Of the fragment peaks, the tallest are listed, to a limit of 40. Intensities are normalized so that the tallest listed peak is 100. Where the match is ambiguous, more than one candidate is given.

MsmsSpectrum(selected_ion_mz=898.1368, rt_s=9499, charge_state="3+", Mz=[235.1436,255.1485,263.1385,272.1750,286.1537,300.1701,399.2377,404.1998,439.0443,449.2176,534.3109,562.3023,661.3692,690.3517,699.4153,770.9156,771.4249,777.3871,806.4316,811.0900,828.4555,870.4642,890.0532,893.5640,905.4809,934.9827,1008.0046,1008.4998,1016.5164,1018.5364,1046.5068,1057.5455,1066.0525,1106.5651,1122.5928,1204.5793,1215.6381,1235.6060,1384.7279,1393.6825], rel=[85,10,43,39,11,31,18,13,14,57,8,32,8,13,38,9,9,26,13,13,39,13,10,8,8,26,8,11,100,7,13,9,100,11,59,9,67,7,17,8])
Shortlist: {"YVWLVYEQARPLKCDEPILSNR": "near certain"}
Modified residues: none | Calculated monoisotopic mass: 2691.3843 Da | Explained intensity: 82% | Bonds covered: 11 of 21 | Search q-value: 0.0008 | Precursor neutral mass: 2691.389 Da | Order taken from the database: Y1-V2, P11-D15, P17-R22
Ions assigned: 235.1436 a2; 263.1385 b2; 272.1750 internal-WL-CO; 286.1537 internal-VW; 300.1701 internal-WL; 399.2377 internal-VWL; 449.2176 b3; 534.3109 a4; 562.3023 b4; 661.3692 b5; 699.4153 y6; 770.9156 y13^2; 806.4316 y14^2; 828.4555 y7; 870.4642 y15^2; 934.9827 y16^2; 1008.0046 y17-NH3^2; 1008.4998 y17-NH3^2 M+1; 1016.5164 y17^2; 1057.5455 y18-NH3^2; 1066.0525 y18^2; 1122.5928 y19^2; 1215.6381 y20^2; 1384.7279 y12

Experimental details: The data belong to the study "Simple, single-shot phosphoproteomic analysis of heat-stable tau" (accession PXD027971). The study covers Macaca mulatta and Rattus norvegicus. Heat-stable (boiled, high salt, beta-mercaptoethanol) brain lysate; DTT or TCEP reduction, iodoacetamide alkylation, trypsin digestion, C18 desalting; total or TiO2-enriched phosphopeptides; nanoAcquity C18 140 min gradient, Q Exactive Plus, top-20 DDA HCD. Conditions of this sample: material: dorsolateral prefrontal cortex; time: 25.3 years of age; age group: aged; extract: heat-stable fraction, total lysate (unenriched). The peptides result from digestion with trypsin.